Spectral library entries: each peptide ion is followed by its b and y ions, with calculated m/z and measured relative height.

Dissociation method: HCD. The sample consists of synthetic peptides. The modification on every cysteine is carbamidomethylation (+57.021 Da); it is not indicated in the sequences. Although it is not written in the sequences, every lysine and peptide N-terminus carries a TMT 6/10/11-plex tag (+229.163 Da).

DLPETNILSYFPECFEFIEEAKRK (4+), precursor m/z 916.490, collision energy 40
345.197 (240) <b1>, 363.910 (10) <y5+++>, 376.276 (120) <y1>, 458.281 (750) <b2>
480.840 (70) <y4++>, 532.377 (30) <y2>, 545.361 (90) <y5++>, 555.334 (30) <b3>
609.882 (40) <y6++>, 639.022 (10) <y11+++>, 666.424 (40) <y7++>, 682.036 (10) <y12+++>
684.377 (480) <b4>, 714.387 (120) <y13+++>, 739.958 (110) <y8++>, 785.424 (250) <b5>
804.480 (60) <y9++>, 878.014 (80) <y10++>, 889.635 (20) <y3>, 899.467 (1000) <b6>
958.029 (140) <y11++>, 960.672 (50) <y4>, 1012.551 (200) <b7>, 1022.551 (80) <y12++>
1071.077 (560) <y13++>, 1089.714 (40) <y5>, 1125.635 (50) <b8>, 1144.611 (90) <y14++>
1212.667 (30) <b9>, 1218.757 (50) <y6>, 1226.143 (30) <y15++>, 1269.659 (70) <y16++>
1326.201 (20) <y17++>, 1331.841 (40) <y7>, 1478.910 (40) <y8>, 1607.952 (20) <y9>

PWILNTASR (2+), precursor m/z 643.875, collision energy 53
175.119 (874) <y1>, 262.151 (126) <y2>, 327.223 (84) <b1>, 331.185 (137) <y6++>
333.188 (158) <y3>, 434.236 (105) <y4>, 513.302 (1000) <b2>, 548.279 (74) <y5>
626.386 (537) <b3>, 661.363 (74) <y6>, 739.470 (147) <b4>, 774.447 (32) <y7>
853.513 (63) <b5>

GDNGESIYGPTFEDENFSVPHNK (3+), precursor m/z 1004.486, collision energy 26
314.192 (50) <y3++>, 362.719 (580) <y4++>, 376.276 (70) <y1>, 402.219 (50) <b2>
412.253 (50) <y5++>, 455.769 (40) <y6++>, 490.319 (150) <y2>, 516.262 (20) <b3>
529.303 (30) <y7++>, 586.325 (30) <y8++>, 627.378 (60) <y3>, 650.846 (60) <y9++>
702.326 (70) <b5>, 708.359 (40) <y10++>, 724.430 (1000) <y4>, 772.881 (20) <y11++>
789.358 (60) <b6>, 823.499 (70) <y5>, 846.415 (20) <y12++>, 902.442 (240) <b7>
910.531 (110) <y6>, 945.465 (50) <y14++>, 973.976 (90) <y15++>, 1055.508 (50) <y16++>
1057.599 (40) <y7>, 1065.505 (330) <b8>, 1122.526 (150) <b9>, 1171.642 (40) <y8>
1320.627 (40) <b11>, 1467.695 (30) <b12>, 1544.754 (20) <y11>, 1596.738 (20) <b13>

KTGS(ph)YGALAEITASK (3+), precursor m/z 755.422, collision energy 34
294.218 (40) <b1++>, 318.200 (10) <y4++>, 344.742 (30) <b2++>, 373.252 (60) <b3++>
374.742 (10) <y5++>, 376.276 (220) <y1>, 456.751 (50) <b4++>, 463.308 (530) <y2>
534.345 (520) <y3>, 538.283 (10) <b5++>, 566.794 (130) <b6++>, 587.428 (30) <b1>
602.312 (380) <b7++>, 635.393 (1000) <y4>, 658.854 (380) <b8++>, 694.373 (270) <b9++>
748.477 (360) <y5>, 758.894 (410) <b10++>, 815.436 (110) <b11++>, 877.519 (210) <y6>
901.479 (20) <b13++>, 948.556 (200) <y7>, 1061.640 (60) <y8>, 1132.677 (20) <y9>
1189.699 (20) <y10>, 1352.762 (20) <y11>